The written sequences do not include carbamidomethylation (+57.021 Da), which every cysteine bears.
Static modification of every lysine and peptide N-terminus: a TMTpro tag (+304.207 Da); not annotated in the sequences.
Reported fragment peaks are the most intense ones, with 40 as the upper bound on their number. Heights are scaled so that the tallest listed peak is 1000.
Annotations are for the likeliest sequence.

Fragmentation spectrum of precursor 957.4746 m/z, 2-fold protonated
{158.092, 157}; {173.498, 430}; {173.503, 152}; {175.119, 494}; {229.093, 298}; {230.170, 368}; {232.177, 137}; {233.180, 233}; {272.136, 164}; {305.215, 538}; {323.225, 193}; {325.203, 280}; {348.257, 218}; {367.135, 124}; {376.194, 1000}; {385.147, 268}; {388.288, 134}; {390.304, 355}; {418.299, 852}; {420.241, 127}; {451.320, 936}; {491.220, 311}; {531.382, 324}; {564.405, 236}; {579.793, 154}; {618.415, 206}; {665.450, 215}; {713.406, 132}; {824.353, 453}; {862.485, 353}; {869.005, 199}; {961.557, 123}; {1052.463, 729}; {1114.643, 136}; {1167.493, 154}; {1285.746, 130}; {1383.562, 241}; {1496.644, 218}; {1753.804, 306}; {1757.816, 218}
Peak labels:
mz,ion
175.12,y1 +R
376.19,y3 +SN
491.22,y4 +D
824.35,y7 +GFE
1052.46,y9 +VE
1167.49,y10 +D
1383.56,y12 +SE
1496.64,y13 +L
418.30,b1 +L
531.38,b2 +L
618.42,b3 +S
862.49,b5 +ED
961.56,b6 +V
158.09,y1-NH3
272.14,y2-NH3
390.30,a1
305.22,cleaved tag
First choice: LLSEDVEGFEDSNR, confident, 99%
PTMs: only the fixed ones; Precursor mass error: +0.4 ppm; Cleavages seen: 10 of 13; Source protein: Hephaestin (Heph, Q920H8); Position in protein: 605-618; Order not shown by the fragments: G8-E10, S12-N13

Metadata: Derived from Rattus norvegicus. Sample details: material: whole brain. The protease used was trypsin. Acquired on Orbitrap Fusion with HCD.